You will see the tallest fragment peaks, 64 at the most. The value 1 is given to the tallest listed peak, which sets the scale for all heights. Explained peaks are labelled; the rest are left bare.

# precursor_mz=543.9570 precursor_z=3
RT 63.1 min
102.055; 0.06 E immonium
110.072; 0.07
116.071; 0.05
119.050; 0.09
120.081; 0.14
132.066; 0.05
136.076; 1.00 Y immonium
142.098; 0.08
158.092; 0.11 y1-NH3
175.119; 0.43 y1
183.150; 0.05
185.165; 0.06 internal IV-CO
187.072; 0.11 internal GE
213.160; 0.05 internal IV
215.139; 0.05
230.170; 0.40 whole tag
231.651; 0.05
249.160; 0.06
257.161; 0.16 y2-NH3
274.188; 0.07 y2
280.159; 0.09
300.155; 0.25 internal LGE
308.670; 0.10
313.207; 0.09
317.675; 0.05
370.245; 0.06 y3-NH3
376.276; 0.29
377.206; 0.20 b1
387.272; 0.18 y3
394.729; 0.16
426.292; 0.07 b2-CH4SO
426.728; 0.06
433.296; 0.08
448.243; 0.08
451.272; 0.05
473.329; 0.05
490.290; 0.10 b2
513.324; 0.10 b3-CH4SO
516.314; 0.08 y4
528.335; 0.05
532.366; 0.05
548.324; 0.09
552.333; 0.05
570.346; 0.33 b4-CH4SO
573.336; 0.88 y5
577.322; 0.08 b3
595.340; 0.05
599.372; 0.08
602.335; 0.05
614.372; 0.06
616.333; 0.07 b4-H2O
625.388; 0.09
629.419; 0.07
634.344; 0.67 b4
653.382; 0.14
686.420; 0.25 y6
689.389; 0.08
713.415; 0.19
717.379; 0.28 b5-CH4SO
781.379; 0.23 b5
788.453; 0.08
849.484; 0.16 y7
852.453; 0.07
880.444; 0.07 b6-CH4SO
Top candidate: (+229.16)-M(+15.99)ISGM(+15.99)YLGEIVR - high
Formula: C68[13C]4H121N16[15N]O21S2
Error: +1.4 ppm
Precursor neutral mass: 1628.849 Da

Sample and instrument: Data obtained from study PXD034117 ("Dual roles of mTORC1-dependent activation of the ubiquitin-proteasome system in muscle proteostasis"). Source species: Mus musculus. Sample details: material: skeletal muscle. The enzyme used for digestion was trypsin. Analysis was carried out on Q Exactive HF.